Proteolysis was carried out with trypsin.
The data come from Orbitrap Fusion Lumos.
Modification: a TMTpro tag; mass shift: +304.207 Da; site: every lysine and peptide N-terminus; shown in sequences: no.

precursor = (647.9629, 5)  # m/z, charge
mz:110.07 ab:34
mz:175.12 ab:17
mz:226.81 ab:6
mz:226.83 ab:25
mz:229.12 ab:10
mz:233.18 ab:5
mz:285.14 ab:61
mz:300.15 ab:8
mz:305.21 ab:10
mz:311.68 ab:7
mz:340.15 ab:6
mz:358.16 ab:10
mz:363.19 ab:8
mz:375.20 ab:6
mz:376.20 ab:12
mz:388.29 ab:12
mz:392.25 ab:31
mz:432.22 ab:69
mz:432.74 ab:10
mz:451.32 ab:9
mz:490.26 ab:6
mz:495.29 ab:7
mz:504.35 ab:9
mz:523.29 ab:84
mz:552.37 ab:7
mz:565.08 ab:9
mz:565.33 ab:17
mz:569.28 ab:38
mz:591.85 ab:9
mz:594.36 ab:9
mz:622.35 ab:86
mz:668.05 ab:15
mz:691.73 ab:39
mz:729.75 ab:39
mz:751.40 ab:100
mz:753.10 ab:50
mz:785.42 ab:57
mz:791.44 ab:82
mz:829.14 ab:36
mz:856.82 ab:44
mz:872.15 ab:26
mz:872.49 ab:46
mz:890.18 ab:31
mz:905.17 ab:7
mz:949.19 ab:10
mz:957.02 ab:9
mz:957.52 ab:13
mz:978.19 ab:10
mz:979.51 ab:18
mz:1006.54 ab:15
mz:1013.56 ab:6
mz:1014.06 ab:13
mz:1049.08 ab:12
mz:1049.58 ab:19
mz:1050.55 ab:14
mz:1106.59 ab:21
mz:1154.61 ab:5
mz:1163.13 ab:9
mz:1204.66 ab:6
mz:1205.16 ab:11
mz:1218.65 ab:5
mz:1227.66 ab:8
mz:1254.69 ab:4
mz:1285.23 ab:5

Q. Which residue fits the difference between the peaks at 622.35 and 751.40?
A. The two peaks differ by 129.05; this matches glutamate (E), residue mass 129.04.

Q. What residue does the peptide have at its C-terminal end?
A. Arginine, written R.

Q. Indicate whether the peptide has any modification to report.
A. No, none to report.

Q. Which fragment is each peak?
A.
imm. H 110.07
y1 175.12
int VE 229.12
y5^2 285.14
int LDA 300.15
intact tag 305.21
int ELD-H2O 340.15
int ELD 358.16
y7^2 363.19
y3 375.20
b1 392.25
y4 432.22
a2 495.29
int AK 504.35
b2 523.29
y5 569.28
a3 594.36
b3 622.35
y15^3 668.05
y16^3 691.73
b4 751.40
y18^3 753.10
y14^2 785.42
y19^3 791.44
y20^3 829.14
b18^3 856.82
y21^3 872.15
y21^3 iso1 872.49
y22^3 905.17
b6 979.51
y10 1006.54
b7 1050.55

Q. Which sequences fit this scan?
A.
#1 SMVELDALAKPYRFPLAGVHGAER, 99%

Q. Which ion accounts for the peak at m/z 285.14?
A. The peak at m/z 285.14 belongs to y5^2, i.e. the last 5 residues (HGAER), charge 2+.

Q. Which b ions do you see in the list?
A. b1, b2, b3, b4, b6, b7 and b18.

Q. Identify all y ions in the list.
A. y1, y3, y4, y5, y7, y10, y14, y15, y16, y18, y19, y20, y21 and y22.